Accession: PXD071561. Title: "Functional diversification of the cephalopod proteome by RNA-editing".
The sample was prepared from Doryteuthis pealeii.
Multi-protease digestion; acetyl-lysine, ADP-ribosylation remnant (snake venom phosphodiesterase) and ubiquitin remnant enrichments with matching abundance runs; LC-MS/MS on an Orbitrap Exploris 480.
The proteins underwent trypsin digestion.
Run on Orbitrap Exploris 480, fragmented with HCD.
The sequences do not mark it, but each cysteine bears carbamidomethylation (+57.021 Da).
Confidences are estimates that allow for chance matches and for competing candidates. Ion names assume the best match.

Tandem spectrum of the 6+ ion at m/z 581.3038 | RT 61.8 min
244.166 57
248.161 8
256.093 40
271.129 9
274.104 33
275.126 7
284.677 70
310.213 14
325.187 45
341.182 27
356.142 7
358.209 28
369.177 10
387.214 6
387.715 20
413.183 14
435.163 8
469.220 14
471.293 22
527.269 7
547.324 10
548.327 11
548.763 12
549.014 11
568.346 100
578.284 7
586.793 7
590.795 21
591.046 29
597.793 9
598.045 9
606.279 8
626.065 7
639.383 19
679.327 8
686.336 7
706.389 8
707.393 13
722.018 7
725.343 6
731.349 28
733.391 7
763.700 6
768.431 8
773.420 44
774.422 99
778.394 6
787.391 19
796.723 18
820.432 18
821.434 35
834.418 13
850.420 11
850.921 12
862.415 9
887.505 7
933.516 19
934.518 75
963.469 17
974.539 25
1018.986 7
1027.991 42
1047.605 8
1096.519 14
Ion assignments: y2 at 244.166 | int(HH) at 275.126 | y5++ at 284.677 | int(PVL) at 310.213 | int(PLN) at 325.187 | y3-NH3 at 341.182 | y3 at 358.209 | b3 at 469.220 | y4 at 471.293 | y10++ at 548.327 | y5 at 568.346 | a4 at 578.284 | b4 at 606.279 | y6 at 639.383 | b17+++ at 731.349 | b18+++ at 763.700 | y7 at 768.431 | b19+++ at 796.723 | b20+++ at 834.418 | b13++ at 850.420 | b13++ 13C at 850.921 | b15++ at 963.469 | b16-H2O++ at 1018.986 | b16++ at 1027.991 | b17++ at 1096.519
Putative IDs:
* IW[+31.9898]HHTFYNELRVAPEEHPVLLTEAPLNPK: 85%
Modifications: dioxidation on W2 | Elemental formula: C161H240N42O45 | Monoisotopic mass: 3481.7783 Da | Share of listed intensity explained: 47% | Protein match: Beta actin (A4D0I0) | Protein positions: 85-113 | Measured neutral mass: 3481.779 Da | Residues whose order the peaks leave open: I1-H3, T5-A13, P14-E15, L21-T22, P28-K29